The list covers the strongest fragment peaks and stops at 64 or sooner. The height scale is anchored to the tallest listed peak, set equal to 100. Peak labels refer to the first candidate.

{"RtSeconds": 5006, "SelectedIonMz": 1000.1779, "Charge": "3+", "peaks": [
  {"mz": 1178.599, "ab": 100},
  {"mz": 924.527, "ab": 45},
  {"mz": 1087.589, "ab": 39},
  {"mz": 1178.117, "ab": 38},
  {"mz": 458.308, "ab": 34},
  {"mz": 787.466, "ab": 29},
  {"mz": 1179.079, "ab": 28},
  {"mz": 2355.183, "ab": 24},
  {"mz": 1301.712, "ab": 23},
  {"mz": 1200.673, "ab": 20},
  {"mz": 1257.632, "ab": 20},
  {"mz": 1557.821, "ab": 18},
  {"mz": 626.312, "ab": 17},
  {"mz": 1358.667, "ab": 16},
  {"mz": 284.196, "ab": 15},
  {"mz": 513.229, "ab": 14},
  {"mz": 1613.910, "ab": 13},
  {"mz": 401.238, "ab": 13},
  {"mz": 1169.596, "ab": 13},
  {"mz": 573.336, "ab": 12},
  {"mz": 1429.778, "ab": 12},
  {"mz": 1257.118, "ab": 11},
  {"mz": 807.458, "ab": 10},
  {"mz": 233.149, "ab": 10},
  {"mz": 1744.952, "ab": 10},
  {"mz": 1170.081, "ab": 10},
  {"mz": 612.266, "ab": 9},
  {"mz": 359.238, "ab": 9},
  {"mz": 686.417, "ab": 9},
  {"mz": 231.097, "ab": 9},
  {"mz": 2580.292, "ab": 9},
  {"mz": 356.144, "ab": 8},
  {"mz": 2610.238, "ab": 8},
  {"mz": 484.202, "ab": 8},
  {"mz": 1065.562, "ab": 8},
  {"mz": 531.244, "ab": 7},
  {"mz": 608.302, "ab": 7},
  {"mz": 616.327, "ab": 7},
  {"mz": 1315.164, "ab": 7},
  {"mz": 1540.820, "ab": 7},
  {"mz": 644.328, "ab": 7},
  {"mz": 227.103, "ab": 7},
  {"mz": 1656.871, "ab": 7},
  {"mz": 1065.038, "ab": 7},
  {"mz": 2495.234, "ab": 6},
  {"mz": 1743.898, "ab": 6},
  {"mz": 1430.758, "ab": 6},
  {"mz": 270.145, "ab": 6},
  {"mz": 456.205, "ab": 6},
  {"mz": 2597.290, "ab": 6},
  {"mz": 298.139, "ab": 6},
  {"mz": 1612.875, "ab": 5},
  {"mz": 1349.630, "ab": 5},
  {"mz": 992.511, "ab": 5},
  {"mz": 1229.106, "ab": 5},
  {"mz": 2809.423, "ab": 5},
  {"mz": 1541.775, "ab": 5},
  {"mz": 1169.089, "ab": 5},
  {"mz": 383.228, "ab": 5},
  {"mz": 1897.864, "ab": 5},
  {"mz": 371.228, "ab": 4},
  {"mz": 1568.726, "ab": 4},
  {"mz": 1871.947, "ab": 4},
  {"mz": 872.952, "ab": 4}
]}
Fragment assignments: 359.24 is y3, 458.31 is y4, 573.34 is y5, 686.42 is y6, 787.47 is y7, 924.53 is y8, 1087.59 is y9, 1200.67 is y10, 1301.71 is y11, 1429.78 is y12, 1557.82 is y13, 1065.04 is y18²⁺, 2355.18 is y20, 1178.12 is y20²⁺, 1257.12 is y22²⁺, 284.20 is b3, 371.23 is b4, 644.33 is b7, 1540.82 is y13-NH3, 1169.09 is y20-H2O²⁺, 1169.60 is y20-NH3²⁺, 2495.23 is y22-H2O, 2610.24 is y23-H2O, 1349.63 is y24-NH3²⁺, 626.31 is b7-H2O, 616.33 is a7, 227.10 is int. PE, 356.14 is int. PEE, 484.20 is int. PEEQ
Top candidate: GILSDGTPEEQQSVQQTLYHTIDVALR - secure
Modifications: none | Theoretical neutral mass: 2997.5043 Da | Matched intensity: 53% | Bond coverage: 16 of 26 | Source protein: Valine--tRNA ligase, mitochondrial (SMACR_05409, A0A8S8ZMW2) | Organism: Sordaria macrospora | Neutral mass: 2997.512 Da

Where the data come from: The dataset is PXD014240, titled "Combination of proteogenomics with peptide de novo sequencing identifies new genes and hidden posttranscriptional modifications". Taxonomy: Sordaria macrospora. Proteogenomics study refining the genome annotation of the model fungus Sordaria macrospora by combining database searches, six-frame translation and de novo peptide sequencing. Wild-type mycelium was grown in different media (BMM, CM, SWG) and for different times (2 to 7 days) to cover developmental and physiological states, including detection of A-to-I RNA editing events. Recorded for this sample: strain: R19027 (wild type); genotype: wild type; genome: PRJNA391581; material: mycelium; time: 7 days; medium: BMM liquid medium; method: trypsin digestion, pH 8. Digestion of the proteins employed trypsin.